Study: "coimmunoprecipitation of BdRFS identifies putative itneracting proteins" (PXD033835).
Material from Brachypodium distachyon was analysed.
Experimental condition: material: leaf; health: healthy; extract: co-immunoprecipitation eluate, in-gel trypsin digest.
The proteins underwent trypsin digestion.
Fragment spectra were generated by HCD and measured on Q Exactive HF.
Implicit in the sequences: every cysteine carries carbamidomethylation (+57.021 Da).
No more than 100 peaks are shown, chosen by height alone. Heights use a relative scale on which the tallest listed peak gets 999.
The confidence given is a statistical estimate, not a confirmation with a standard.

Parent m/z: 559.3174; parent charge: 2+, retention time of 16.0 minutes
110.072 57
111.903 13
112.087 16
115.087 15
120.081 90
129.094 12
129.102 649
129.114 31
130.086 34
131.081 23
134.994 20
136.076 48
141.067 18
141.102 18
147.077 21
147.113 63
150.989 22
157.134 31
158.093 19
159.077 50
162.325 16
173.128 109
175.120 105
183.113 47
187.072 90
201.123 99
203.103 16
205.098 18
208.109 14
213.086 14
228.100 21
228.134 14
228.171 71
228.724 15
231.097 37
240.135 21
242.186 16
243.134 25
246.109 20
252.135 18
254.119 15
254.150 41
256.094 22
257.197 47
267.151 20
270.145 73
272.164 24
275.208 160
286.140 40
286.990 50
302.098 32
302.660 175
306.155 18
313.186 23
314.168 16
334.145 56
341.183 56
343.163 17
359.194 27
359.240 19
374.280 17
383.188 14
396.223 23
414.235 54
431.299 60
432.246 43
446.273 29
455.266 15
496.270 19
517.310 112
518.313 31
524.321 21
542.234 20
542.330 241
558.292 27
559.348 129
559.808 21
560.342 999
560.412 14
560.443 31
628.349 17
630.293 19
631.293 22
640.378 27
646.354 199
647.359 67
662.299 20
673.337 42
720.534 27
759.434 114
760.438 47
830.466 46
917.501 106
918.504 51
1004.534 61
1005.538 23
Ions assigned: 175.120 y1 +R; 359.240 y3 +IA; 446.273 y4 +S; 517.310 y5 +A; 646.354 y6 +E; 759.434 y7 +I; 830.466 y8 +A; 917.501 y9 +S; 1004.534 y10 +S; 201.123 b2 +LS; 359.194 b4 +SA; 158.093 y1-NH3; 628.349 y6-H2O; 183.113 b2-H2O; 270.145 b3-H2O; 341.183 b4-H2O; 173.128 a2; 228.100 int(SSA-H2O); 246.109 int(SSA); 112.087 Imm-R-NH3; 129.114 Imm-R; 518.313 y5 isotope; 647.359 y6 isotope; 760.438 y7 isotope; 918.504 y9 isotope; 1005.538 y10 isotope
Proposed peptide: LSSAIEASIAR
Match probability: 99%
Alternatives: none
Formula: C47H84N14O17
Intensity explained: 27%
Backbone bonds with an ion: 9 of 10
Source protein: Chloroplast inner envelope protein (LOC104583675, A0A2K2D022)
Protein positions: 973-983
Organism: Brachypodium distachyon
Residues whose order the peaks leave open: I9-A10